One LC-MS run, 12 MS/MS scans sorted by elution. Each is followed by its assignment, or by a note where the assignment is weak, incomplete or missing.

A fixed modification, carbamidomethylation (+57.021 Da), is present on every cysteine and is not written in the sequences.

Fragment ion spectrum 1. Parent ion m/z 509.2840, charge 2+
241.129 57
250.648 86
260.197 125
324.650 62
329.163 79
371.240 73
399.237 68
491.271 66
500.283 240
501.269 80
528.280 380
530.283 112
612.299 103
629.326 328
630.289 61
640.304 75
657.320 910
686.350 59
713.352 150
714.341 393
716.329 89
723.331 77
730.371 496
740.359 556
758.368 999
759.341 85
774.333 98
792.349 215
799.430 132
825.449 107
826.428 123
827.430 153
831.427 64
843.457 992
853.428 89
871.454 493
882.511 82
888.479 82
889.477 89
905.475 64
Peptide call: RELEETLK - 75%
Annotated peaks: [(260.197, "y_2"), (329.163, "b_5++"), (371.240, "a_3"), (399.237, "b_3"), (500.283, "precursor-H2O++"), (528.280, "b_4"), (629.326, "a_5"), (657.320, "b_5"), (730.371, "a_6"), (740.359, "b_6-H2O"), (758.368, "b_6"), (843.457, "a_7"), (871.454, "b_7")]

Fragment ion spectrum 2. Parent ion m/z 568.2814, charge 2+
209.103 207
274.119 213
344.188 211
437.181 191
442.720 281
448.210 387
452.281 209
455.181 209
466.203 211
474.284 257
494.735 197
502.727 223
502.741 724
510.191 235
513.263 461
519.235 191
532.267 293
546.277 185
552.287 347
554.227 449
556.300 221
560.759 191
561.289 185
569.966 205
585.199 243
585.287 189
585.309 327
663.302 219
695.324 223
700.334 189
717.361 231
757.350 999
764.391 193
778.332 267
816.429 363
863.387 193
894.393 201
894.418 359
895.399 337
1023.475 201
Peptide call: IQHGDYFAGK - 80%
Annotated peaks: [(502.727, "y_9-H2O++"), (585.309, "y_5"), (700.334, "y_6"), (757.350, "y_7"), (894.418, "y_8")]

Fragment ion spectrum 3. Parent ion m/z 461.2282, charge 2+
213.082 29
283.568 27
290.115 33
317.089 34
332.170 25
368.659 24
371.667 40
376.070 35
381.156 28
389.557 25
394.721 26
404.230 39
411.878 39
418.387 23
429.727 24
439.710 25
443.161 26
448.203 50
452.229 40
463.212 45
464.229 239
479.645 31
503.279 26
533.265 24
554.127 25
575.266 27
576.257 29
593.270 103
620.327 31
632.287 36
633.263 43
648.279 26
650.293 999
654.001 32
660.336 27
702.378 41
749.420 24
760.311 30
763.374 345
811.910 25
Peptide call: SAIGEGMTR - 90%
Theoretical neutral mass: 920.4386 Da
Share of listed intensity explained: 67%
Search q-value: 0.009
Annotated peaks: [(290.115, "internal GMT"), (452.229, "precursor-H2O++"), (464.229, "y_4"), (575.266, "y_5-H2O"), (593.270, "y_5"), (632.287, "y_6-H2O"), (633.263, "y_6-NH3"), (650.293, "y_6"), (763.374, "y_7")]

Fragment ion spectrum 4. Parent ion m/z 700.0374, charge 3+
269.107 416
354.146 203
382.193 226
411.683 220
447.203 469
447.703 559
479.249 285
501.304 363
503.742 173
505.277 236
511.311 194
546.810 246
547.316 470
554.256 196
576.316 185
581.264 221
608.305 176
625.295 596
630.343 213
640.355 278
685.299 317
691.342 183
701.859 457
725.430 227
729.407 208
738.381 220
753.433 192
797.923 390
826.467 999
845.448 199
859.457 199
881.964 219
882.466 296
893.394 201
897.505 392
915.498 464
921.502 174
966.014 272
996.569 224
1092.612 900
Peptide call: no confident match

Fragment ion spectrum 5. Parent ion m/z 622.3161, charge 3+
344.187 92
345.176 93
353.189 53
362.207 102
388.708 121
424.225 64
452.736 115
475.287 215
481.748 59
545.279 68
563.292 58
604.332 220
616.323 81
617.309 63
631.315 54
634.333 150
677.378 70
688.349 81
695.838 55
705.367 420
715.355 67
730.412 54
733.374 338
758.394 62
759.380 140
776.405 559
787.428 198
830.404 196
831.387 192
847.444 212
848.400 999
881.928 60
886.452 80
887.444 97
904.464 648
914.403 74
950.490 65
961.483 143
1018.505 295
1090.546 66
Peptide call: unknown

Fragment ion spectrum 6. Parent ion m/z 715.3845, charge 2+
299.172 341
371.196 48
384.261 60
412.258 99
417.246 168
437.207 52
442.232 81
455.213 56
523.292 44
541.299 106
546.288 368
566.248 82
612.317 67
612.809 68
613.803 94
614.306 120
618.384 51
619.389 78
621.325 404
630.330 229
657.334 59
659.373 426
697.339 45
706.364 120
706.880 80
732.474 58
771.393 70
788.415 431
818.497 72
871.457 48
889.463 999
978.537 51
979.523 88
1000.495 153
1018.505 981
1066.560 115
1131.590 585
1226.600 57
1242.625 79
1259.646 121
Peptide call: LAQLESELELER - 65%
Annotated peaks: [(371.196, "internal QLE"), (417.246, "y_3"), (442.232, "internal AQLE"), (546.288, "y_4"), (659.373, "y_5"), (771.393, "b_7"), (788.415, "y_6")]

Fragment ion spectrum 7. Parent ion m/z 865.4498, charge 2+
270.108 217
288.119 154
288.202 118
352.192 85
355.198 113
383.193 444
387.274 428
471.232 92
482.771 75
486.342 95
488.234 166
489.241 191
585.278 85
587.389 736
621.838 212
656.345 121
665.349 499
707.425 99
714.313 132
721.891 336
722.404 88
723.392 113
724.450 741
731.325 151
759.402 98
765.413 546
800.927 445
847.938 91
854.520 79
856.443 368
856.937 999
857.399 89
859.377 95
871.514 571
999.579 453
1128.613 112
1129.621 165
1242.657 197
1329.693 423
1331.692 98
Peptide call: unidentified

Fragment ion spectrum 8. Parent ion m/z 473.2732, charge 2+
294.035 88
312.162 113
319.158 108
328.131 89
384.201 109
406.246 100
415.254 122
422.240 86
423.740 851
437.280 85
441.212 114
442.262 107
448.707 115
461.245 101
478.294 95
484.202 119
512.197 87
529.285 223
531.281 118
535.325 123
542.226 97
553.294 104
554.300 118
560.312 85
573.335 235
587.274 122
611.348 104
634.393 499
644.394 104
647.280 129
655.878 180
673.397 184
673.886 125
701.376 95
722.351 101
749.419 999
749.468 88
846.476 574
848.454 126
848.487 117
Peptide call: VPDVLQFK - 65%; or VPDVIQFK - 30%
Annotated peaks (first sequence): [(422.240, "y_3"), (423.740, "y_7++"), (535.325, "y_4"), (634.393, "y_5"), (749.419, "y_6"), (846.476, "y_7")]

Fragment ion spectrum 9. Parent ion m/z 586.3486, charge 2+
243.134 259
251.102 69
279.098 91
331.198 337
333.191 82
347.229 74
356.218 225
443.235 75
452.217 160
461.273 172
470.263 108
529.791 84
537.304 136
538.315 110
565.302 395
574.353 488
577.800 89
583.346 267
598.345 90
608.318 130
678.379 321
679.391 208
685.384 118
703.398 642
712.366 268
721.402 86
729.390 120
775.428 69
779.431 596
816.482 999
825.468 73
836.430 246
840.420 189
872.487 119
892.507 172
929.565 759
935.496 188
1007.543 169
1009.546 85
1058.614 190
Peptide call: LEILELNISK - 98%
Theoretical neutral mass: 1170.6860 Da
Share of listed intensity explained: 46%
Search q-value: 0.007
Annotated peaks: [(243.134, "b_2"), (347.229, "y_3"), (356.218, "b_3"), (461.273, "y_4"), (470.263, "internal LELN"), (574.353, "y_5"), (598.345, "b_5"), (685.384, "y_6-H2O"), (703.398, "y_6"), (816.482, "y_7"), (825.468, "b_7"), (929.565, "y_8"), (1058.614, "y_9")]

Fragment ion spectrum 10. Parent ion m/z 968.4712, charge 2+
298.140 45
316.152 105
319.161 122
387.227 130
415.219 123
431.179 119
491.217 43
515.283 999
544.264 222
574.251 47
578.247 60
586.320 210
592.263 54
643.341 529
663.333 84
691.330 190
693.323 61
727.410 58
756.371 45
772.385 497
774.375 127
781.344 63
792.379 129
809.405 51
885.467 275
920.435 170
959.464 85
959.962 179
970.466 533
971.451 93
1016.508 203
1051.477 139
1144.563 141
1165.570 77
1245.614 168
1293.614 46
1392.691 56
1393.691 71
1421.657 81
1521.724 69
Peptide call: VRQCFGLGEPTINVWC - 40%
Annotated peaks: [(544.264, "b_4"), (578.247, "y_4"), (691.330, "b_5"), (774.375, "y_6-H2O"), (792.379, "y_6"), (959.464, "precursor-H2O++"), (959.962, "precursor-NH3++"), (1144.563, "b_10"), (1245.614, "b_11"), (1392.691, "y_12"), (1393.691, "y_12 isotope")]

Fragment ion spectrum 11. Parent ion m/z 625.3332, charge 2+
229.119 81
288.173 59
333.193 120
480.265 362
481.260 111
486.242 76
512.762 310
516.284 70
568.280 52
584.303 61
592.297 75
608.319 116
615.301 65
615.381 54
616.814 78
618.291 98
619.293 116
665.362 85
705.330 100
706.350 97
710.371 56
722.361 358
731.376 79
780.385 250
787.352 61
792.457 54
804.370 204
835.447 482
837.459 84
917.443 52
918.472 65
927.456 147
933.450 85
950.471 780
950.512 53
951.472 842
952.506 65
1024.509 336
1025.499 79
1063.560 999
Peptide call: SVLDLNQFWK - 99%
Theoretical neutral mass: 1248.6503 Da
Share of listed intensity explained: 60%
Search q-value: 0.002
Annotated peaks: [(229.119, "internal LD"), (333.193, "y_2"), (480.265, "y_3"), (608.319, "y_4"), (616.814, "precursor-NH3++"), (705.330, "y_5-NH3"), (722.361, "y_5"), (835.447, "y_6"), (933.450, "y_7-NH3"), (950.471, "y_7"), (951.472, "y_7 isotope"), (1063.560, "y_8")]

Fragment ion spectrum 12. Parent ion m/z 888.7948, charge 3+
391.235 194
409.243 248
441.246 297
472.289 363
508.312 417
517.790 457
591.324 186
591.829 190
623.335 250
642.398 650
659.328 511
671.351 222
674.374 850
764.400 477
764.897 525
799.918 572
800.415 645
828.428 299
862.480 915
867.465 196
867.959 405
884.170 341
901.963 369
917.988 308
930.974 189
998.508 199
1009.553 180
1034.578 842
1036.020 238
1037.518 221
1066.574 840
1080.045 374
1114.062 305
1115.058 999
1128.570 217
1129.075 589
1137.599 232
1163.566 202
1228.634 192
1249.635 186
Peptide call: none found

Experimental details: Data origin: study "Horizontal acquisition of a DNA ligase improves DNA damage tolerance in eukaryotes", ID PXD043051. The sample derives from Adineta vaga. Sample details: material: whole animal soluble protein extract. Protease used: trypsin. The instrument used was timsTOF Pro.